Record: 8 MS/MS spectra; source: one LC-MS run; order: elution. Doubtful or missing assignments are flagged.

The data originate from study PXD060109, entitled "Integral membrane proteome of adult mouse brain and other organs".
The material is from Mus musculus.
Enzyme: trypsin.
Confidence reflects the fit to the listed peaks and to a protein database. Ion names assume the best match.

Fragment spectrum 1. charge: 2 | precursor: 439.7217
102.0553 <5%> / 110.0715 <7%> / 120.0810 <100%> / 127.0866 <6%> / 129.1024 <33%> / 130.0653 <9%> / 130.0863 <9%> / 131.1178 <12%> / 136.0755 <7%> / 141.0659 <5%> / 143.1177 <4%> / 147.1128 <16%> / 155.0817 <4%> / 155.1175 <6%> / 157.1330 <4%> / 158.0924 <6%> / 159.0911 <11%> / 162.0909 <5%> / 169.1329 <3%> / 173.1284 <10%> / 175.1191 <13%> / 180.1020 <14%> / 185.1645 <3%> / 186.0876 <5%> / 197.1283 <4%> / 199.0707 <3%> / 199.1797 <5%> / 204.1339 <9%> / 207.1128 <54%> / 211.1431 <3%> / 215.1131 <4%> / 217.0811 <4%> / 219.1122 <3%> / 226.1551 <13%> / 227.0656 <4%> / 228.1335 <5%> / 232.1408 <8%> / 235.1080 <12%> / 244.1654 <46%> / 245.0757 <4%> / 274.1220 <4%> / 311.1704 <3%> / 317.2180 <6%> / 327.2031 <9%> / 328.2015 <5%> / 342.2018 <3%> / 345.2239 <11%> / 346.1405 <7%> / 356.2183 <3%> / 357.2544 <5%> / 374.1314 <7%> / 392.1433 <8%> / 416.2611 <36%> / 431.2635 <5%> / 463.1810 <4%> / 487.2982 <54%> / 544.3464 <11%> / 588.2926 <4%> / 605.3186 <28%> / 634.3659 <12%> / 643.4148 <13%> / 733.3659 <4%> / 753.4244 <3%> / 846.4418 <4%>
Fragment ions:
175.1191	y1+ +R
232.1408	y2+ +G
345.2239	y3+ +L
416.2611	y4+ +A
487.2982	y5+ +A
634.3659	y6+ +F
245.0757	b2+ +[+27.9949]-DT
392.1433	b3+ +F
463.1810	b4+ +A
158.0924	y1-NH3+
215.1131	y2-NH3+
328.2015	y3-NH3+
227.0656	b2-H2O+
374.1314	b3-H2O+
217.0811	a2+
120.0810	imm. F
Call: [+27.9949]-DTFAALGR, likely, 75%; or DT[+27.9949]FAALGR, unlikely, 15%
Localization is not certain.

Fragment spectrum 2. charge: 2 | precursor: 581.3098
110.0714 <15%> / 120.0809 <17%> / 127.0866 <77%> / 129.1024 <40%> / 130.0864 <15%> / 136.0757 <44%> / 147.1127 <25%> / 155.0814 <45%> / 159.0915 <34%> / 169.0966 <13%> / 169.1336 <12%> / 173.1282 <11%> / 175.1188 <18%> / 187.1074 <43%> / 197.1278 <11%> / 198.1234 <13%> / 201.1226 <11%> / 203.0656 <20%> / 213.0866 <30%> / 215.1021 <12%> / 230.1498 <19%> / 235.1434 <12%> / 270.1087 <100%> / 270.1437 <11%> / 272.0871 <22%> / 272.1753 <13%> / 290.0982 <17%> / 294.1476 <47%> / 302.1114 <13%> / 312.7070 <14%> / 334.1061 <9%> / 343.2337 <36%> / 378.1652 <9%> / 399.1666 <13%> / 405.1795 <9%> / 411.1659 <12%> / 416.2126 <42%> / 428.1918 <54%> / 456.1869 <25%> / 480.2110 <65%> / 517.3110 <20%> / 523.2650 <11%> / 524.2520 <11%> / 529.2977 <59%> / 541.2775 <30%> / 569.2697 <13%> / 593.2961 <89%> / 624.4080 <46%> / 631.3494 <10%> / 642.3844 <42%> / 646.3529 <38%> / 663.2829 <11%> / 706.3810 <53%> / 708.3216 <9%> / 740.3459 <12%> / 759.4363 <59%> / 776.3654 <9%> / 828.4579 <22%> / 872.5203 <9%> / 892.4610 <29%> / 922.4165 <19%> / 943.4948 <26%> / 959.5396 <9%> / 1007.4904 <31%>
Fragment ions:
175.1188	y1+ +R
517.3110	y4+ +TLQ
646.3529	y5+ +E
759.4363	y6+ +L
872.5203	y7+ +I
203.0656	b2+ +SD
290.0982	b3+ +S
272.0871	b3-H2O+
Call: SDSILETLQR, probable, 90%
Share of listed intensity explained: 12%
Cleavage: one end was not made by the enzyme

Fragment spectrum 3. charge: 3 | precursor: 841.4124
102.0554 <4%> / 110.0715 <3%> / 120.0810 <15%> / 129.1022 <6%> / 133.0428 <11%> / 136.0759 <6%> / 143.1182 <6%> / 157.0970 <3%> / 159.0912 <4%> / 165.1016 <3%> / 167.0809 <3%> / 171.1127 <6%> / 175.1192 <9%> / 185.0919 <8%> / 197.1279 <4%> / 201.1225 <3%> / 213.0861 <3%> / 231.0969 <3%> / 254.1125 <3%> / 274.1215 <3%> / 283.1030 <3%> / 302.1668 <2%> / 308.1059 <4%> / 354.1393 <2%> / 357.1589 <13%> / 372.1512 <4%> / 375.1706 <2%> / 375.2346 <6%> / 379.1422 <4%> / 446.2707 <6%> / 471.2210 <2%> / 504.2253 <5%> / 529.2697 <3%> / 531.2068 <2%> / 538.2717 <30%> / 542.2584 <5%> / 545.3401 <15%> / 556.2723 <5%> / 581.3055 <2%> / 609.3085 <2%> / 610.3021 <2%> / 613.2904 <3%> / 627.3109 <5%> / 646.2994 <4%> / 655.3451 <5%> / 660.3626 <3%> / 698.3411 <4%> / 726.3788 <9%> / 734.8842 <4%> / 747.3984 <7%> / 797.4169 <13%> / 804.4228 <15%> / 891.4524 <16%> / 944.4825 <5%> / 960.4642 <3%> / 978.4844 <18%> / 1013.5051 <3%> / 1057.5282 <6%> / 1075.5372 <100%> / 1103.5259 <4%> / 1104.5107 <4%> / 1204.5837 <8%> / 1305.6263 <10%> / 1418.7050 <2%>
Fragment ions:
175.1192	y1+ +R
375.2346	y3+ +SI
446.2707	y4+ +A
545.3401	y5+ +V
660.3626	y6+ +D
747.3984	y7+ +S
804.4228	y8+ +G
891.4524	y9+ +S
978.4844	y10+ +S
1075.5372	y11+ +P
538.2717	y11++
1204.5837	y12+ +E
1305.6263	y13+ +T
1418.7050	y14+ +L
171.1127	b2+ +VA
471.2210	b5+ +S[+27.9949]GQ
542.2584	b6+ +A
655.3451	b7+ +L
726.3788	b8+ +A
797.4169	b9+ +A
944.4825	b10+ +F
1104.5107	b11+ +C[+57.0215]
960.4642	y10-H2O+
1057.5282	y11-H2O+
529.2697	y11-H2O++
143.1182	a2+
157.0970	internal PS-CO
167.0809	internal PS-H2O
185.0919	internal PS
201.1225	internal SI
213.0861	internal TE-H2O
231.0969	internal TE
274.1215	internal C[+57.0215]L
308.1059	internal FC[+57.0215]
357.1589	internal C[+57.0215]LT-H2O
372.1512	internal AS[+27.9949]GQ
375.1706	internal C[+57.0215]LT
379.1422	internal AFC[+57.0215]
531.2068	internal PSSGSD
102.0554	imm. E
120.0810	imm. F
133.0428	imm. C(cam)
Call: VAS[+27.9949]GQALAAFC[+57.0215]LTEPSSGSDVASIR, possible, 60%; or [+27.9949]-VASGQALAAFC[+57.0215]LTEPSSGSDVASIR, unlikely, 25%
Localization is not certain.

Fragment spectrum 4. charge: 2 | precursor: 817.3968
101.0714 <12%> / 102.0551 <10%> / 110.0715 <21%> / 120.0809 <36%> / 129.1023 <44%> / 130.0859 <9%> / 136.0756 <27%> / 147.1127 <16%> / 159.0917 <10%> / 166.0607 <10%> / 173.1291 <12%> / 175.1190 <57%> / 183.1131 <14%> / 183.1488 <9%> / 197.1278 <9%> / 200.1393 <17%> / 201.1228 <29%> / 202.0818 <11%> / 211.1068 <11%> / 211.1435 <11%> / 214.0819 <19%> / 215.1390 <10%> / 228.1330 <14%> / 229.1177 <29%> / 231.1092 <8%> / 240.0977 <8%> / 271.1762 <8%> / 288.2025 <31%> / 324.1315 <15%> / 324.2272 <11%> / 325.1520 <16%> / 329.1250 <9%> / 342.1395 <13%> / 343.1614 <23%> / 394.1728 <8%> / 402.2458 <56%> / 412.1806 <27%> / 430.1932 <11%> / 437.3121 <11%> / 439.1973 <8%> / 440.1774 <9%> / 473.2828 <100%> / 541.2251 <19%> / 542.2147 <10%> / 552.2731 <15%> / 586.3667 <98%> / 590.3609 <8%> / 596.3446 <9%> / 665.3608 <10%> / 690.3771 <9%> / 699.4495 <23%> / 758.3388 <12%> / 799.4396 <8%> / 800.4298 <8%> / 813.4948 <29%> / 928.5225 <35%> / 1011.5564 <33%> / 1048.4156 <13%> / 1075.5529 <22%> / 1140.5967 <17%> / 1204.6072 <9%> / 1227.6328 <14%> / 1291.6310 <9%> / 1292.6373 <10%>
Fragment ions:
175.1190	y1+ +R
288.2025	y2+ +L
402.2458	y3+ +N
473.2828	y4+ +A
586.3667	y5+ +L
699.4495	y6+ +I
813.4948	y7+ +N
928.5225	y8+ +D
1075.5529	y9+ +M[+15.9949]
1204.6072	y10+ +E
1291.6310	y11+ +S
229.1177	b2+ +[+27.9949]-SL
343.1614	b3+ +N
430.1932	b4+ +S
1048.4156	b9+
271.1762	y2-NH3+
1011.5564	y9-CH4SO+
1140.5967	y10-CH4SO+
1227.6328	y11-CH4SO+
211.1068	b2-H2O+
325.1520	b3-H2O+
412.1806	b4-H2O+
541.2251	b5-H2O+
542.2147	b5-NH3+
201.1228	a2+
200.1393	internal LN-CO
202.0818	internal NS
228.1330	internal LN
102.0551	imm. E
1292.6373	y11+ M+1
Call: [+27.9949]-SLNSEM[+15.9949]DNILANLR, possible, 55%; or S[+27.9949]LNSEM[+15.9949]DNILANLR, unlikely, 30%
Localization is not certain.

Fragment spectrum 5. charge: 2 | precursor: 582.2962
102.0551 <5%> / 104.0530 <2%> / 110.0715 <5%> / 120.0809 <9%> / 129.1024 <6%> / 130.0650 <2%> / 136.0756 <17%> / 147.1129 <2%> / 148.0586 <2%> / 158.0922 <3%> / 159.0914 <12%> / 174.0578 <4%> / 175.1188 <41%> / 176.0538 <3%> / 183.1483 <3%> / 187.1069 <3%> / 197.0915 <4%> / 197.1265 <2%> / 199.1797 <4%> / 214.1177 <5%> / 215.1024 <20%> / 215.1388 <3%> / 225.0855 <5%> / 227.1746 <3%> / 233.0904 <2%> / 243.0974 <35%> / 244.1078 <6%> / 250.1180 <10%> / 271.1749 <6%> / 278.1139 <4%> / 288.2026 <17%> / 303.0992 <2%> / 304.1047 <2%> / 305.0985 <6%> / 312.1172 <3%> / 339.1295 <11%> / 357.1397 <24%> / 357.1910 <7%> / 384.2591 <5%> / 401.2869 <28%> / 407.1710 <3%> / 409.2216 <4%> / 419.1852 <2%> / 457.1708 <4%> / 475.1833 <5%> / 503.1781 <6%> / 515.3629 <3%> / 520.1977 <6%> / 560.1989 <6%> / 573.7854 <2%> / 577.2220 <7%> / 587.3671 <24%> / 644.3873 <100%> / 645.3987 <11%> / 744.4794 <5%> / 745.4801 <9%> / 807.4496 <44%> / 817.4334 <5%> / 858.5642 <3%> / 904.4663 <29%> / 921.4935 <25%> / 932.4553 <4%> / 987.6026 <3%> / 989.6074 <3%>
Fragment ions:
175.1188	y1+ +R
288.2026	y2+ +I
401.2869	y3+ +L
587.3671	y4+ +W
644.3873	y5+ +G
807.4496	y6+ +Y
921.4935	y7+ +N
243.0974	b2+ +[+27.9949]-DV
357.1397	b3+ +N
577.2220	b5+ +YG
158.0922	y1-NH3+
271.1749	y2-NH3+
384.2591	y3-NH3+
904.4663	y7-NH3+
225.0855	b2-H2O+
339.1295	b3-H2O+
503.1781	b4-NH3+
560.1989	b5-NH3+
215.1024	a2+
573.7854	prec-NH3++
199.1797	internal LI-CO
214.1177	internal VN
227.1746	internal LI
244.1078	internal GW
250.1180	internal NY-CO
278.1139	internal NY
357.1910	internal GWL
407.1710	internal YGW
136.0756	imm. Y
159.0914	imm. W
Call: [+27.9949]-DVNYGWLIR, probable, 85%
Share of listed intensity explained: 79%

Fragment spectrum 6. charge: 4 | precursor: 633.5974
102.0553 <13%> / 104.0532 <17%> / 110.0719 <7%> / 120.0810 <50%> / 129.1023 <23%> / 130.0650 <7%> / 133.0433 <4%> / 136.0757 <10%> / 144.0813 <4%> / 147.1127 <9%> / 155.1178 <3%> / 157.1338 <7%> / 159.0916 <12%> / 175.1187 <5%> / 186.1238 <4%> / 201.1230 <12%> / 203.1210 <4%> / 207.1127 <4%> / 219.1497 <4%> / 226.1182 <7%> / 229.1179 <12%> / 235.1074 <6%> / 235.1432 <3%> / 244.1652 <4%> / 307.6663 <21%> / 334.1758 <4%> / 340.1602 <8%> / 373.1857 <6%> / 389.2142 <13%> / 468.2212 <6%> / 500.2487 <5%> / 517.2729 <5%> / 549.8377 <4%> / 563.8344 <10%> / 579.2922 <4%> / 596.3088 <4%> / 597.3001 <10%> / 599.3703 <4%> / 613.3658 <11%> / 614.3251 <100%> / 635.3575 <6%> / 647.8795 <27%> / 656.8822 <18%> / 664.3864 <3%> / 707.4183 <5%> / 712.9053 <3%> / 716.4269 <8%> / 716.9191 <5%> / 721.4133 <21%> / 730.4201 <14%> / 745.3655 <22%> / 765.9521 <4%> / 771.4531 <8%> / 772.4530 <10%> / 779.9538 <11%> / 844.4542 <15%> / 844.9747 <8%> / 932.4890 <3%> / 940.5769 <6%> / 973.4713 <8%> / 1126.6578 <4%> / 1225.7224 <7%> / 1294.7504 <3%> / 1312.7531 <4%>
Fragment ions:
147.1127	y1+ +K
389.2142	y3+ +NQ
517.2729	y4+ +Q
614.3251	y5+ +P
307.6663	y5++
745.3655	y6+ +M
373.1857	y6++
973.4713	y8+ +EV
940.5769	b8+
1126.6578	b9+ +W
563.8344	b9++
1225.7224	b10+ +V
613.3658	b10++
1312.7531	b11+ +S
656.8822	b11++
730.4201	b12++ +F
779.9538	b13++ +V
129.1023	y1-H2O+
500.2487	y4-NH3+
597.3001	y5-NH3+
1294.7504	b11-H2O+
647.8795	b11-H2O++
721.4133	b12-H2O++
201.1230	internal ID-CO
207.1127	internal SF-CO
226.1182	internal PQ
229.1179	internal ID
235.1074	internal SF
334.1758	internal VSF
340.1602	internal PQN
468.2212	internal PQNQ
102.0553	imm. E
104.0532	imm. M
120.0810	imm. F
159.0916	imm. W
Call: K[+57.0215]LALKTIDWVSFVEVMPQNQK, possible, 55%; or KLALK[+57.0215]TIDWVSFVEVMPQNQK, unlikely, 25%; or [+57.0215]-KLALKTIDWVSFVEVMPQNQK, unlikely, 5%
Localization is not certain.

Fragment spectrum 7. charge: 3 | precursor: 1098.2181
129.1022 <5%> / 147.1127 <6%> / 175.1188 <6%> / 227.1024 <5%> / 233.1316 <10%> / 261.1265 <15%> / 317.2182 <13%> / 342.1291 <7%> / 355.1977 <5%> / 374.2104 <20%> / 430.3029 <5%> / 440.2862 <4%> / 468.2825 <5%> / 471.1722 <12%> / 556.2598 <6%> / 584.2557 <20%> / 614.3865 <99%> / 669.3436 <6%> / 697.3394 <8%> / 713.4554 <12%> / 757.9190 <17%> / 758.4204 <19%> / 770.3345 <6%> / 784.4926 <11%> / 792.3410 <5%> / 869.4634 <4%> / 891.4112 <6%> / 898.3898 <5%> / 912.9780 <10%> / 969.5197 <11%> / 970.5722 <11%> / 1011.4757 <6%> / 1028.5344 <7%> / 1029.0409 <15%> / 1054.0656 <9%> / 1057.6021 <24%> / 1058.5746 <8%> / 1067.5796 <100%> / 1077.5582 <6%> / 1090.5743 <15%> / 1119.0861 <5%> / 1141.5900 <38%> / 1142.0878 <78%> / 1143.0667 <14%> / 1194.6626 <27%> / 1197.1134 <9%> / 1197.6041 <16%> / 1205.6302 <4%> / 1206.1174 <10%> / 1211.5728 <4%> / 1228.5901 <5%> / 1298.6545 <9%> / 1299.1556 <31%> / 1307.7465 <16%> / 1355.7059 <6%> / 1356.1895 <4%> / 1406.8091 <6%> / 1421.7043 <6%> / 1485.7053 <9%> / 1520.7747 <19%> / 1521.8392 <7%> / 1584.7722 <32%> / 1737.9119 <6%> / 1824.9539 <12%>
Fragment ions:
175.1188	y1+ +R
757.9190	y13++
1028.5344	y18++
1141.5900	y20++ +PE
1298.6545	y22++ +WQ
584.2557	b5+
697.3394	b6+ +I
1011.4757	b8+ +WQ
1197.6041	b21-H2O++
556.2598	a5+
669.3436	a6+
758.4204	y13++ M+1
1029.0409	y18++ M+1
1142.0878	y20++ M+1
Call: IPEDEIWQPEPESLDVPARPITS[+27.9949]TFLER, unlikely, 15%; or IPEDEIWQPEPESLDVPARPITST[+27.9949]FLER, unlikely, 10%; or IPEDEIWQPEPESLDVPARPIT[+27.9949]STFLER, unlikely, 10%
Localization is not certain.

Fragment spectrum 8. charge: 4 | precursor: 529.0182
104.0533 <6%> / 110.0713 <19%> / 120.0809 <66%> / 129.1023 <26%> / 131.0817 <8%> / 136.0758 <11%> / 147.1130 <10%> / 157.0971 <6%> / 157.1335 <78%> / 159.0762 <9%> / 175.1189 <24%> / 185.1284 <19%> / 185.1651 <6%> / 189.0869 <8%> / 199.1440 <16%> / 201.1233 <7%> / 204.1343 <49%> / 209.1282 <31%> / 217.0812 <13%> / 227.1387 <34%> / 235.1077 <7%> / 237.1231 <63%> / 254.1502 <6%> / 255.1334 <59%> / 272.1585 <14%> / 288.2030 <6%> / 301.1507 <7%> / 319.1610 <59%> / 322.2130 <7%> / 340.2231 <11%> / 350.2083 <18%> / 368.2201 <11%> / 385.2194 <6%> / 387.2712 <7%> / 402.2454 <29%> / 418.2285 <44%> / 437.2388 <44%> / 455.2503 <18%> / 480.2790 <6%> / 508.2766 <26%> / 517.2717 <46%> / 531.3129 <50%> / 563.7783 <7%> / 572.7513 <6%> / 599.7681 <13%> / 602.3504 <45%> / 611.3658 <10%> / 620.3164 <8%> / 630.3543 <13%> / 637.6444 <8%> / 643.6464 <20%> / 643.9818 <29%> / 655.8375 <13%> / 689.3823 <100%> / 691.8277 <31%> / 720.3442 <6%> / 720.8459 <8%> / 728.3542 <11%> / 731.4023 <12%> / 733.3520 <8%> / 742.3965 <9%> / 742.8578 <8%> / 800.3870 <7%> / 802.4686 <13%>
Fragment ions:
175.1189	y1+ +R
402.2454	y3+ +QV
517.2717	y4+ +D
630.3543	y5+ +L
731.4023	y6+ +T
572.7513	y9++ +PYD[+37.9469]
800.3870	y14++
185.1284	b2+ +AL
272.1585	b3+ +S
385.2194	y3-NH3+
254.1502	b3-H2O+
157.1335	a2+
136.0758	imm. Y
Call: ALSEIAGITLPYDTLDQVR and a calcium ion in place of two protons (+37.947 Da), position not fixed by the fragments, probable, 90%